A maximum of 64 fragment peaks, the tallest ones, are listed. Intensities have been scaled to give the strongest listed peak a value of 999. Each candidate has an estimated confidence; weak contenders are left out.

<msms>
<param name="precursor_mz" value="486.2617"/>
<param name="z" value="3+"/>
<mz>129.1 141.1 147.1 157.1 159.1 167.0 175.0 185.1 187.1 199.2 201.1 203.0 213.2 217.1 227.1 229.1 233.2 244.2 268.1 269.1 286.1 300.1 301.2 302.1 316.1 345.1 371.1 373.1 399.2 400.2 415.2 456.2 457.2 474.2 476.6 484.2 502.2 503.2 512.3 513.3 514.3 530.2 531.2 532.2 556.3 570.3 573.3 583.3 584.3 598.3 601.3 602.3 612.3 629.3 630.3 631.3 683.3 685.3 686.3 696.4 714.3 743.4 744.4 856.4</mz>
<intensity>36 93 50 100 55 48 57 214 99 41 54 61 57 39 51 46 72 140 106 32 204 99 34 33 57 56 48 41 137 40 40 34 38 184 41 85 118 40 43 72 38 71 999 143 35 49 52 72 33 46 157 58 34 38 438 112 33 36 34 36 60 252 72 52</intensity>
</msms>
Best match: SDIGEVILVGGMTR(+10.01), firm
Elemental formula: C55[13C]6H107N13[15N]4O21S
Precursor error: +0.1 ppm
Matched intensity: 69%
Cleavages seen: 11 of 13
From protein: Stress-70 protein, mitochondrial (HSPA9, P38646)
Neutral mass: 1455.763 Da
Stretches of unproven order: S1-D2, G11-M12
Peak assignments: 531.2 -> y(5), 630.3 -> y(6), 743.4 -> y(7), 185.1 -> y(1), 286.1 -> y(2), 474.2 -> y(4), 601.3 -> b(6), 532.2 -> y(5) iso1, 399.2 -> y(3)-H2O, 502.2 -> b(5), 631.3 -> y(6) iso1, 268.1 -> y(2)-H2O, 187.1 -> b(4) 2+, 484.2 -> b(5)-H2O, 513.3 -> y(5)-H2O, 744.4 -> y(7) iso1, 583.3 -> b(6)-H2O, 203.0 -> b(2), 714.3 -> b(7), 602.3 -> b(6) iso1, 175.0 -> a(2), 316.1 -> b(3), 856.4 -> y(8), 373.1 -> b(4), 503.2 -> b(5) iso1, 457.2 -> y(4)-NH3, 696.4 -> b(7)-H2O, 456.2 -> y(4)-H2O, 584.3 -> b(6)-H2O iso1

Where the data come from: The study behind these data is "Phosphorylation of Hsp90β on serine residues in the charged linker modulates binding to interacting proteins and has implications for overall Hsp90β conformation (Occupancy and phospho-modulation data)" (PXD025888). Species sampled: Homo sapiens. Acquired on Orbitrap Fusion. Low-resolution MS/MS; allow 0.5 m/z on fragment masses.